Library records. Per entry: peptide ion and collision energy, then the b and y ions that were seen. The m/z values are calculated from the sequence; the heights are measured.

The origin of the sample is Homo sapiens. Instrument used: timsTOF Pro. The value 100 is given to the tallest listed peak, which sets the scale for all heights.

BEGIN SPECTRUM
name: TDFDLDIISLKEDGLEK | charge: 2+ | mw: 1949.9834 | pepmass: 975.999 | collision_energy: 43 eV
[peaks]
389.239:81 (y(3))
479.177:69 (b(4))
561.288:100 (y(5))
592.261:97 (b(5))
690.330:60 (y(6))
707.288:85 (b(6))
820.372:58 (b(7))
1018.542:51 (y(9))
1020.488:54 (b(9))
1131.626:40 (y(10))
1133.573:92 (b(10))
1244.710:46 (y(11))
END SPECTRUM

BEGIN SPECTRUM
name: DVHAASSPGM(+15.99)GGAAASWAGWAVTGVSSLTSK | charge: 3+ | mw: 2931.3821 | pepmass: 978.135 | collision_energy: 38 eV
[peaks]
335.193:47 (y(3))
361.208:26 (y(7)^2)
423.199:21 (b(4))
448.277:41 (y(4))
494.236:83 (b(5))
525.295:67 (y(11)^2)
535.309:62 (y(5))
577.748:48 (b(13)^2)
581.268:40 (b(6))
613.267:73 (b(14)^2)
622.341:100 (y(6))
648.786:45 (b(15)^2)
668.300:35 (b(7))
682.364:73 (y(14)^2)
692.302:97 (b(16)^2)
721.409:48 (y(7))
775.404:10 (y(15)^2)
778.430:71 (y(8))
785.341:43 (b(17)^2)
820.860:53 (b(18)^2)
822.374:59 (b(9))
849.370:50 (b(19)^2)
879.478:80 (y(9))
925.476:30 (y(19)^2)
942.410:27 (b(20)^2)
969.409:51 (b(10))
977.929:78 (b(21)^2)
978.547:68 (y(10))
982.497:29 (y(21)^2)
1027.463:21 (b(22)^2)
1049.584:59 (y(11))
1056.015:41 (y(22)^2)
1077.987:41 (b(23)^2)
1106.497:77 (b(24)^2)
1133.052:63 (y(24)^2)
1199.548:26 (b(26)^2)
1225.527:9 (b(14))
1235.663:44 (y(12))
1255.603:32 (y(27)^2)
1291.121:35 (y(28)^2)
1292.684:10 (y(13))
1296.564:48 (b(15))
1363.722:19 (y(14))
1383.596:10 (b(16))
END SPECTRUM

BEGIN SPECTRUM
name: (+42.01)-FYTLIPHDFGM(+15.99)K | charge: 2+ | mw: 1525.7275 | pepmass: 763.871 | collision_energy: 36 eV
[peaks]
351.170:16 (y(3))
353.150:7 (b(2))
454.197:16 (b(3))
567.281:40 (b(4))
613.265:14 (y(5))
680.365:8 (b(5))
750.324:15 (y(6))
847.377:100 (y(7))
960.461:11 (y(8))
1029.504:20 (b(8))
1073.545:18 (y(9))
1174.593:24 (y(10))
1337.656:10 (y(11))
END SPECTRUM

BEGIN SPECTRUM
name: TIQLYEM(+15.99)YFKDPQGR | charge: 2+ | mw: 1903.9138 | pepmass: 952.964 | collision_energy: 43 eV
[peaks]
232.140:38 (y(2))
343.198:46 (b(3))
456.282:18 (b(4))
457.252:52 (y(4))
572.279:100 (y(5))
619.345:19 (b(5))
700.374:20 (y(6))
748.388:21 (b(6))
1448.677:41 (b(11))
END SPECTRUM